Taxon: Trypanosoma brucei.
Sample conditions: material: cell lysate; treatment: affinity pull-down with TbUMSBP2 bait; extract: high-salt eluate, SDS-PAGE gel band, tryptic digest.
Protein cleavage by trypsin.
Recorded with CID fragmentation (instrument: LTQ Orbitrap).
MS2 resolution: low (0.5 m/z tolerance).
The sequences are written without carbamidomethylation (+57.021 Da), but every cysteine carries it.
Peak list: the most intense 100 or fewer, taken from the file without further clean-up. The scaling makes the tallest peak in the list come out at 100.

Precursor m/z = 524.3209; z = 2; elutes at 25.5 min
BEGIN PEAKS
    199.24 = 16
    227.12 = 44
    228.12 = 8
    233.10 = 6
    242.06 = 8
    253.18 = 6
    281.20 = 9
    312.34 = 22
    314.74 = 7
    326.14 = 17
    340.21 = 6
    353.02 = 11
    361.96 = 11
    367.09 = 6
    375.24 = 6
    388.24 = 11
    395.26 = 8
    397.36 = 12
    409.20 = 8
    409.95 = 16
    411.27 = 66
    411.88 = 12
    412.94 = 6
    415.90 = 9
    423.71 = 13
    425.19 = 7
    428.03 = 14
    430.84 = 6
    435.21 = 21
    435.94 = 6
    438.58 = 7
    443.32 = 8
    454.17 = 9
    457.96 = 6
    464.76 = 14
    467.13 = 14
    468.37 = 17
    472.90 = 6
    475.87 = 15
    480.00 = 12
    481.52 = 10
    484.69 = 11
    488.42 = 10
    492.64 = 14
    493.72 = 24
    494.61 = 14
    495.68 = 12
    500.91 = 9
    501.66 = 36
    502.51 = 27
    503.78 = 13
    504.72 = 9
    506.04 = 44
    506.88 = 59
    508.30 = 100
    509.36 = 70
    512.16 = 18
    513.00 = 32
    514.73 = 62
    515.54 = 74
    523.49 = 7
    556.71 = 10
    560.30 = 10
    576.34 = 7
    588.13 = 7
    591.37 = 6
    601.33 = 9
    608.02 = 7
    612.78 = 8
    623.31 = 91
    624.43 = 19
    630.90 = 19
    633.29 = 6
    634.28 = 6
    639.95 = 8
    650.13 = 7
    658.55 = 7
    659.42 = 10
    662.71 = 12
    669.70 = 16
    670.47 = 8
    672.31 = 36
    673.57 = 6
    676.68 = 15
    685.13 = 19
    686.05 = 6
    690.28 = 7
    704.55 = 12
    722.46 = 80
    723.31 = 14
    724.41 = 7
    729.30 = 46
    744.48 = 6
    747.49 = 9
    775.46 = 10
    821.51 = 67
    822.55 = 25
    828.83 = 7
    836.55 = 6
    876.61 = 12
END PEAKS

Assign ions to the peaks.
y3+ 411.27, y4+ 508.30, y5+ 623.31, y6+ 722.46, y6++ 361.96, y7+ 821.51, b2+ 227.12, b3+ 326.14, a2+ 199.24, y5++ or y2+ 312.34, precursor-H2O++ 515.54, y5+ 13C 624.43, y6+ 13C 723.31, y7+ 13C 822.55

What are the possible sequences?
* ILVVDPVHR 0.98

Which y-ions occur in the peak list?
y3, y4, y5, y6 and y7.

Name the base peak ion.
m/z 508.30 represents y4+, namely the last 4 residues (PVHR), charge 1+.

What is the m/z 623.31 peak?
The identity of the m/z 623.31 peak is y5+: the last 5 residues (DPVHR), charge 1+.